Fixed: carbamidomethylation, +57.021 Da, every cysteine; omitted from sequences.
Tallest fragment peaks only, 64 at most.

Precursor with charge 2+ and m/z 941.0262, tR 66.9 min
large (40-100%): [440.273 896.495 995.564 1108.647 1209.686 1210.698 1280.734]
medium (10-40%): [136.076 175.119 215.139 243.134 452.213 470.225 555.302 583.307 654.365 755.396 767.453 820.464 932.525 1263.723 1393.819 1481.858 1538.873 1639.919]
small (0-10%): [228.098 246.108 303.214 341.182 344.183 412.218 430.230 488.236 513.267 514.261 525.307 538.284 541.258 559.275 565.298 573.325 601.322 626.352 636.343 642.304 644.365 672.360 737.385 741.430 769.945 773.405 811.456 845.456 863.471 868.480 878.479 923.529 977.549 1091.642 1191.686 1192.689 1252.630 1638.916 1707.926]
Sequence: LETGSLATIVEIVDHKR
Probability correct: 99%
PTMs: none | Formula: C82H141N23O27 | Calculated mass: 1880.0367 Da
Matched peaks: y1 at 175.119; a2 at 215.139; internal-TGS-H2O at 228.098; b2 at 243.134; internal-TGS at 246.108; y2 at 303.214; b3 at 344.183; y3 at 440.273; b5-H2O at 470.225; b5 at 488.236; y4 at 555.302; a6 at 573.325; b6-H2O at 583.307; b6 at 601.322; a7 at 644.365; y5 at 654.365; b7 at 672.360; b8-H2O at 755.396; y6 at 767.453; b8 at 773.405; y15-NH3++ at 811.456; b16-NH3++ at 845.456; b9-H2O at 868.480; y7-H2O at 878.479; y7 at 896.495; y8-H2O at 977.549; y8 at 995.564; y9 at 1108.647; y10-H2O at 1191.686; y10-H2O isotope at 1192.689; y10 at 1209.686; y11 at 1280.734; y12 at 1393.819; y15 at 1638.916

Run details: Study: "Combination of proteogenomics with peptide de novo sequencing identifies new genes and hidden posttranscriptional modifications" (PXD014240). The sample originates from Sordaria macrospora. Conditions of this sample: strain: R19027 (wild type); genotype: wild type; genome: PRJNA391581; material: mycelium; time: 7 days; medium: BMM liquid medium; method: trypsin digestion, pH 8. Digestion protease: trypsin.